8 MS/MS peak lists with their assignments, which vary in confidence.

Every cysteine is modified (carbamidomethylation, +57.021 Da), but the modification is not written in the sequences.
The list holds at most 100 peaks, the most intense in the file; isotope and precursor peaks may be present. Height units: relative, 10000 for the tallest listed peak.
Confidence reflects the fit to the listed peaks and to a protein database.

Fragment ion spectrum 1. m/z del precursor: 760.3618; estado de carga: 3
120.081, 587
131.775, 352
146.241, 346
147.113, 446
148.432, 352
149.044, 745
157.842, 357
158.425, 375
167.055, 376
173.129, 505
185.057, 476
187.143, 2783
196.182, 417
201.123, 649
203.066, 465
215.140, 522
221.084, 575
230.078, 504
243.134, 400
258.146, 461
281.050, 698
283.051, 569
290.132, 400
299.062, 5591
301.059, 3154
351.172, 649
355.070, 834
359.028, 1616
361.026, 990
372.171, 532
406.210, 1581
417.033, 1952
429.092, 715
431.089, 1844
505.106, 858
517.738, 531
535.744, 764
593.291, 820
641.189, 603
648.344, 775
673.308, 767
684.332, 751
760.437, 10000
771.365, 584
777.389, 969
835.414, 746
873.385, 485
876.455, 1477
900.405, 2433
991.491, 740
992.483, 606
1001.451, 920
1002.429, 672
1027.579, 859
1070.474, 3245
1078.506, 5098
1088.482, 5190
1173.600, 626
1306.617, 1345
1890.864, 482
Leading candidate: SPVRDESETSLSDVEELMQK
Confidence: very strong
Alternatives: none found
Theoretical neutral mass: 2278.0635 Da
Share of listed intensity explained: 35%
Backbone bonds with an ion: 12 of 19
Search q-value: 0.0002
Fragment assignments: 1088.482 b10 | 1078.506 y9 | 1070.474 b10-H2O | 900.405 b8 | 406.210 y3 | 876.455 y7 | 777.389 y6 | 1001.451 b9 | 648.344 y5 | 535.744 b10-H2O²⁺ | 684.332 b6 | 991.491 y8 | 1173.600 y10-H2O | 771.365 b7 | 258.146 y2-NH3 | 147.113 y1

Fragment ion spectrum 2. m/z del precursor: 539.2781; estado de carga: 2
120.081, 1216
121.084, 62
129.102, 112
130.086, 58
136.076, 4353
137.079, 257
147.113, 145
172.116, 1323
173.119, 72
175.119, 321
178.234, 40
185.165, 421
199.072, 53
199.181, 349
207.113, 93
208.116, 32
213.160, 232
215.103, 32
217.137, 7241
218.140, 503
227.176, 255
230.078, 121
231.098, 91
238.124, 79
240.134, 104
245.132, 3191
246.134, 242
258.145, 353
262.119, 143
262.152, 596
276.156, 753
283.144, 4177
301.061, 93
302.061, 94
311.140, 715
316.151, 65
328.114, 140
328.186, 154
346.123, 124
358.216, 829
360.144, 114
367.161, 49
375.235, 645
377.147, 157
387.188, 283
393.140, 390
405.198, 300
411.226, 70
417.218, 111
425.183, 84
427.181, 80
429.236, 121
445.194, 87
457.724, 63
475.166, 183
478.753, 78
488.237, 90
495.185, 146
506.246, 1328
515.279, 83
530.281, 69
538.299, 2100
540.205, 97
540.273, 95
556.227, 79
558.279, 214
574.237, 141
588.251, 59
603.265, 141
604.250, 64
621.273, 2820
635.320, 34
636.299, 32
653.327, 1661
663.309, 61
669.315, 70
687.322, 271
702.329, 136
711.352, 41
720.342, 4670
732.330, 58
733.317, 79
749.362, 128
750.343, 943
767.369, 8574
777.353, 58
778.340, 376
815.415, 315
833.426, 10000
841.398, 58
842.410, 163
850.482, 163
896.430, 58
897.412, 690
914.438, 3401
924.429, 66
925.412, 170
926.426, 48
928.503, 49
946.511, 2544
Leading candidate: MLLVDTEEK
Confidence: very strong
Alternatives: none found
Theoretical neutral mass: 1076.5424 Da
Share of listed intensity explained: 53%
Backbone bonds with an ion: 8 of 8
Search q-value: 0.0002
Fragment assignments: 833.426 y7 | 217.137 a2 | 720.342 y6 | 245.132 b2 | 621.273 y5 | 946.511 y8 | 506.246 y4 | 358.216 b3 | 276.156 y2 | 311.140 y5²⁺ | 218.140 a2 iso1 | 185.165 internal LV-CO | 258.145 y2-H2O | 199.181 internal LL-CO | 815.415 y7-H2O | 405.198 y3 | 387.188 y3-H2O | 227.176 internal LL | 246.134 b2 iso1 | 213.160 internal LV | 475.166 internal DTEE | 328.186 internal LVD | 147.113 y1 | 603.265 y5-H2O | 328.114 internal DTE-H2O | 702.329 y6-H2O | 346.123 internal DTE | 429.236 internal LVDT | 129.102 y1-H2O | 417.218 y7²⁺ | 231.098 internal TE | 488.237 y4-H2O | 445.194 internal VDTE | 316.151 internal VDT | 604.250 y5-NH3 | 130.086 y1-NH3 | 928.503 y8-H2O | 215.103 internal VD

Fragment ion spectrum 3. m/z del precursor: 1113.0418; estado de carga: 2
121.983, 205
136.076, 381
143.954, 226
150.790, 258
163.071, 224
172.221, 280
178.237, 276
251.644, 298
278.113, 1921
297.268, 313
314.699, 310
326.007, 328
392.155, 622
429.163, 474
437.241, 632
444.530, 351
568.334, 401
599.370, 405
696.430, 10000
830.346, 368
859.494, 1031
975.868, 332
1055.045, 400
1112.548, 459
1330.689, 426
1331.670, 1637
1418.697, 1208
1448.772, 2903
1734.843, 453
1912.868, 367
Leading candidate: YNNVDGNPSEYLYPPEILK
Confidence: strong
Alternatives: none found
Theoretical neutral mass: 2224.0688 Da
Share of listed intensity explained: 68%
Backbone bonds with an ion: 8 of 18
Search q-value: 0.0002
Fragment assignments: 696.430 y6 | 1448.772 y12 | 278.113 b2 | 859.494 y7 | 437.241 internal PPEI | 392.155 b3 | 1734.843 y15 | 599.370 y5 | 568.334 y9²⁺ | 136.076 immonium Y

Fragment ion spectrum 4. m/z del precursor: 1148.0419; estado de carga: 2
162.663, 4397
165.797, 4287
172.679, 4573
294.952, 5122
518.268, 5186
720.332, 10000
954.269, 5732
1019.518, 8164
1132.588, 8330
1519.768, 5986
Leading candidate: SSMGLDGESDLALSLVSDNTQR
Confidence: weak
Alternatives: none found
Fragment assignments: 720.332 y6 | 1132.588 y10 | 1019.518 y9 | 518.268 y4

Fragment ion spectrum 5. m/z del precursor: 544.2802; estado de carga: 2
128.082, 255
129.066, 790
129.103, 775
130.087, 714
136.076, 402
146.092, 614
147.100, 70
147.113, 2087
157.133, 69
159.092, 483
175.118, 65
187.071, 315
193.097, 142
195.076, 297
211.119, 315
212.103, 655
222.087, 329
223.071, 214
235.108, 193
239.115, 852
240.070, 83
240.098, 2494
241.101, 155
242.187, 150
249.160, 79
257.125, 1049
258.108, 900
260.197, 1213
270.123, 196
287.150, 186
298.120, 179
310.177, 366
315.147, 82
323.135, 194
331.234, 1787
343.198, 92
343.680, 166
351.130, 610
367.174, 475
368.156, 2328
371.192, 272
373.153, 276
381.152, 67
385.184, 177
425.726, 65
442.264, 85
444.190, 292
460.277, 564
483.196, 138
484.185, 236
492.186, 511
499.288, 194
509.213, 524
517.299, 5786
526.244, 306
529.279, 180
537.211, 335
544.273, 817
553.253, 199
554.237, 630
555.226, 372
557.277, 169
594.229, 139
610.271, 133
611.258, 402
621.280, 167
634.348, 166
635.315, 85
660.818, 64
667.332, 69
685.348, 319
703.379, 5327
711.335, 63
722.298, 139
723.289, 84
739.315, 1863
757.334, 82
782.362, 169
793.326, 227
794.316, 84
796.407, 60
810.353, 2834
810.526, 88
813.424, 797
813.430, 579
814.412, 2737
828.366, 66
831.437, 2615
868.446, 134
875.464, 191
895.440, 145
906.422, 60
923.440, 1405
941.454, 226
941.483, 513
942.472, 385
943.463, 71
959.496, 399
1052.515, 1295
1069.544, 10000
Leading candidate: QQQWGEALK
Confidence: very strong
Alternatives: none found
Theoretical neutral mass: 1086.5458 Da
Share of listed intensity explained: 65%
Backbone bonds with an ion: 8 of 8
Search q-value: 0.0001
Fragment assignments: 517.299 y5 | 703.379 y6 | 810.353 b7-H2O | 814.412 y7-NH3 | 831.437 y7 | 240.098 b2-NH3 | 368.156 b3-NH3 | 147.113 y1 | 739.315 b6-H2O | 331.234 y3 | 923.440 b8-H2O | 260.197 y2 | 257.125 b2 | 258.108 internal GEA | 239.115 b2-H2O | 813.424 y7-H2O | 129.103 y1-H2O | 130.087 y1-NH3 | 554.237 b4-NH3 | 460.277 y4 | 941.483 y8-H2O | 159.092 immonium W | 367.174 b3-H2O | 611.258 b5-NH3 | 959.496 y8 | 942.472 y8-NH3 | 187.071 internal GE | 444.190 internal WGEA | 373.153 internal WGE | 371.192 internal GEAL | 941.454 b8 | 553.253 b4-H2O | 499.288 y5-H2O | 287.150 internal QW-CO | 385.184 b3 | 343.680 y6-NH3²⁺ | 241.101 b2-NH3 iso1 | 242.187 y2-H2O | 610.271 b5-H2O | 442.264 y4-H2O | 315.147 internal QW | 757.334 b6 | 828.366 b7

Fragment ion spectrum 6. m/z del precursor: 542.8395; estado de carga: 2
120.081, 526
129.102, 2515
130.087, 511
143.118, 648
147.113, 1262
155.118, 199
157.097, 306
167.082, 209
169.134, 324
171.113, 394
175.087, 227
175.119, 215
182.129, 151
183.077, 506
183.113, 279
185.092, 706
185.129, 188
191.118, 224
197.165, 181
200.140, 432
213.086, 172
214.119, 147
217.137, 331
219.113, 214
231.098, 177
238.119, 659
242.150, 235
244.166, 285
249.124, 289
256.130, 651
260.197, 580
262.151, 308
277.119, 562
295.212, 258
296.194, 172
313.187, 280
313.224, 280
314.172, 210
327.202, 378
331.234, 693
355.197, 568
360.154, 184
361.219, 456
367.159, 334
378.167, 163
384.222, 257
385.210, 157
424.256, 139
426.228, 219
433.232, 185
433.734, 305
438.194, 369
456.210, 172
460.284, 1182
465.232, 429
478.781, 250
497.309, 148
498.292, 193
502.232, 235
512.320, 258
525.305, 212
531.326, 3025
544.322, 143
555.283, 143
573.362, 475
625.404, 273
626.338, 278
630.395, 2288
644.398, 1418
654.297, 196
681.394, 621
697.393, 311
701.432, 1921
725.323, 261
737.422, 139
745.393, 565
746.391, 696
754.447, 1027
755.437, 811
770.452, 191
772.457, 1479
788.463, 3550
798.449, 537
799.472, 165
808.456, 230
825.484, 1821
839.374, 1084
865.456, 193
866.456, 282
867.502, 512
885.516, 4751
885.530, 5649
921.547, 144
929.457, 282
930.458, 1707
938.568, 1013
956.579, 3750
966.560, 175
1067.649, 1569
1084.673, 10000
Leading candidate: KALQALEALK
Confidence: very strong
Alternatives: none found
Theoretical neutral mass: 1083.6652 Da
Share of listed intensity explained: 40%
Backbone bonds with an ion: 9 of 9
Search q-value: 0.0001
Fragment assignments: 1084.673 precursor | 956.579 y9 | 129.102 y1-H2O | 825.484 b8 | 772.457 y7 | 644.398 y6 | 147.113 y1 | 754.447 b7 | 938.568 b9 | 755.437 y7-NH3 | 331.234 y3 | 260.197 y2 | 130.087 y1-NH3 | 573.362 y5 | 200.140 b2 | 313.224 b3 | 313.187 internal ALQ | 183.113 b2-NH3 | 625.404 b6 | 295.212 b3-H2O | 512.320 b5 | 384.222 internal ALQA | 808.456 b8-NH3 | 314.172 internal ALE | 296.194 b3-NH3 | 385.210 internal ALEA | 182.129 b2-H2O | 921.547 b9-NH3 | 424.256 b4-NH3 | 737.422 b7-NH3

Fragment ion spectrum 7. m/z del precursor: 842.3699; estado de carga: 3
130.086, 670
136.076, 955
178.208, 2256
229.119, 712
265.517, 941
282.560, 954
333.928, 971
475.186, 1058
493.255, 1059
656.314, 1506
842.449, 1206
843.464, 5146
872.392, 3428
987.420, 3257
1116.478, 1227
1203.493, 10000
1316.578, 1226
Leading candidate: YTSSNADIDEIISEDSEYNFGR
Confidence: strong
Alternatives: none found
Theoretical neutral mass: 2524.0878 Da
Share of listed intensity explained: 61%
Backbone bonds with an ion: 6 of 21
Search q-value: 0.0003
Fragment assignments: 1203.493 y10 | 872.392 y7 | 987.420 y8 | 656.314 y5 | 1316.578 y11 | 493.255 y4 | 136.076 immonium Y | 229.119 internal DI

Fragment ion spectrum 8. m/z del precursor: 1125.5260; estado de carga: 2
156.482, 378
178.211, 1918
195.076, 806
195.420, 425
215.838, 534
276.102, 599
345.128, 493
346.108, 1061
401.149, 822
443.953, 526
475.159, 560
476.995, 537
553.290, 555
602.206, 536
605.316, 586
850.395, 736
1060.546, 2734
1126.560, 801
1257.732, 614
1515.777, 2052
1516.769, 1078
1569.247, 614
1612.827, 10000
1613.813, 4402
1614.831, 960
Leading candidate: QM[+15.9949]SMGSPPGLTSPLNMSIEEK
Confidence: moderate
Alternatives: QMSM[+15.9949]GSPPGLTSPLNMSIEEK [very weak]
Fragment assignments (best match): 1612.827 y15 | 1060.546 y9 | 1515.777 y14 | 1516.769 y14 iso1 | 346.108 b3-NH3 | 850.395 y7 | 276.102 b2 | 605.316 y5

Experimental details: Species in the dataset: Spodoptera frugiperda and Trichoplusia ni. Protein digestion was performed with trypsin. Note that fragments of known charge are reported as if singly charged.